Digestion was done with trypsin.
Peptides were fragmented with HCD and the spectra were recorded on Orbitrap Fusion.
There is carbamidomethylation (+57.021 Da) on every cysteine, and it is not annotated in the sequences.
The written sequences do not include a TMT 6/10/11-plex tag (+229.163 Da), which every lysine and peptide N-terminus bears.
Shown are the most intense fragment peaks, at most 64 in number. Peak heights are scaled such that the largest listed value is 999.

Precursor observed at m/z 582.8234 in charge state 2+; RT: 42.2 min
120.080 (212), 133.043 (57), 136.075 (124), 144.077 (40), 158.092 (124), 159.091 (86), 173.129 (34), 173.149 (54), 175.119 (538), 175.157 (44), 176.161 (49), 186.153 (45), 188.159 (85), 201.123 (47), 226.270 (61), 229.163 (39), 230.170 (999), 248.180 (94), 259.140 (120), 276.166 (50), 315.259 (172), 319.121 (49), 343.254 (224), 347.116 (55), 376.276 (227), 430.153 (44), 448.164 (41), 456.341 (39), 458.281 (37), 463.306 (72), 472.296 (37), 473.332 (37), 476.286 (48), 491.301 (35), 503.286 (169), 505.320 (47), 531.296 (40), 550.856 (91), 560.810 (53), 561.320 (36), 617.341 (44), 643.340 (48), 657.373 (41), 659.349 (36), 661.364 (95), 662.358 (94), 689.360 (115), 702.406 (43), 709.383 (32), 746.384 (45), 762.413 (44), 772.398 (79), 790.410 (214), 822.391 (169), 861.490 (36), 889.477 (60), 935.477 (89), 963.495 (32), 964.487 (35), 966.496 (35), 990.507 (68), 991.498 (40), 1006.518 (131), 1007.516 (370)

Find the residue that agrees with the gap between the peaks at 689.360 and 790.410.
The difference is 101.050, which corresponds to threonine (T), residue mass 101.048.

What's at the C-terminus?
Arginine (R).

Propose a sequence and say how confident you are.
ICWTVTR (confidence 99%)

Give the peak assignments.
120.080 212 ?
133.043 57 immonium C(cam)
136.075 124 ?
144.077 40 ?
158.092 124 y1-NH3
159.091 86 immonium W
173.129 34 ?
173.149 54 ?
175.119 538 y1
175.157 44 ?
176.161 49 ?
186.153 45 ?
188.159 85 ?
201.123 47 ?
226.270 61 ?
229.163 39 ?
230.170 999 cleaved tag
248.180 94 ?
259.140 120 y2-NH3
276.166 50 y2
315.259 172 a1
319.121 49 ?
343.254 224 b1
347.116 55 ?
376.276 227 ?
430.153 44 internal CWT-H2O
448.164 41 internal CWT
456.341 39 ?
458.281 37 ?
463.306 72 ?
472.296 37 ?
473.332 37 ?
476.286 48 y4
491.301 35 ?
503.286 169 b2
505.320 47 ?
531.296 40 ?
550.856 91 ?
560.810 53 ?
561.320 36 ?
617.341 44 ?
643.340 48 ?
657.373 41 ?
659.349 36 ?
661.364 95 a3
662.358 94 y5
689.360 115 b3
702.406 43 ?
709.383 32 ?
746.384 45 ?
762.413 44 a4
772.398 79 b4-H2O
790.410 214 b4
822.391 169 y6
861.490 36 a5
889.477 60 b5
935.477 89 ?
963.495 32 ?
964.487 35 ?
966.496 35 ?
990.507 68 ?
991.498 40 ?
1006.518 131 ?
1007.516 370 ?

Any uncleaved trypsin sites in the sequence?
No missed cleavages.